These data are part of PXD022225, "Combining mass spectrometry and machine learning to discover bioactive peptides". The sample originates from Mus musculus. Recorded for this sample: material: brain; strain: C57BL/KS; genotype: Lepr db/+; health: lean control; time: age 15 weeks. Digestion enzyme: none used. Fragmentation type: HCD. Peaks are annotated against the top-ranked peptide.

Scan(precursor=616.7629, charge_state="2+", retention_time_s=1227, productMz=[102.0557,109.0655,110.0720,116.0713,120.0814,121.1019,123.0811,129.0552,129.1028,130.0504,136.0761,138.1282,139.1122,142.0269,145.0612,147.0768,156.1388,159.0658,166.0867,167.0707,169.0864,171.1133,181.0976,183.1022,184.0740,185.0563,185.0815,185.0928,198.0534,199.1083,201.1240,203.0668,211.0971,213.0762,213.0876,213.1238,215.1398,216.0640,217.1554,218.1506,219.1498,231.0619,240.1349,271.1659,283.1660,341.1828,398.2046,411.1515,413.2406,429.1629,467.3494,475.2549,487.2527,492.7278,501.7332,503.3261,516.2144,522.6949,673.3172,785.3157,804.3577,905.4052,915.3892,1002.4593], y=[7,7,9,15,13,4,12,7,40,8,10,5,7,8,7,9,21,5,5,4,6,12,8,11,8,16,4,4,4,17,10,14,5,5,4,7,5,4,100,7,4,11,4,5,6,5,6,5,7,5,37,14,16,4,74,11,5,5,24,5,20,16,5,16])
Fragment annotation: 102.0557 (imm(E)); 201.1240 (y2-NH3); 203.0668 (a2); 218.1506 (y2); 231.0619 (b2); 341.1828 (int PDK); 398.2046 (int GPDK); 411.1515 (b4-H2O); 429.1629 (b4); 487.2527 (y5); 492.7278 (y10-H2O²⁺); 501.7332 (y10²⁺); 516.2144 (int PTMGE); 673.3172 (y7); 804.3577 (y8); 905.4052 (y9); 1002.4593 (y10)
Best candidate: DDPTMGEGPDKA
Match probability: 99%
Modifications: none; Theoretical neutral mass: 1231.5027 Da; Precursor error: +6.9 ppm; Share of listed intensity explained: 32%; Bonds covered: 6 of 11; Protein: Syntaxin-binding protein 1 (Stxbp1, O08599); Species: Mus musculus; Residues whose order the peaks leave open: G6-E7, G8-D10, K11-A12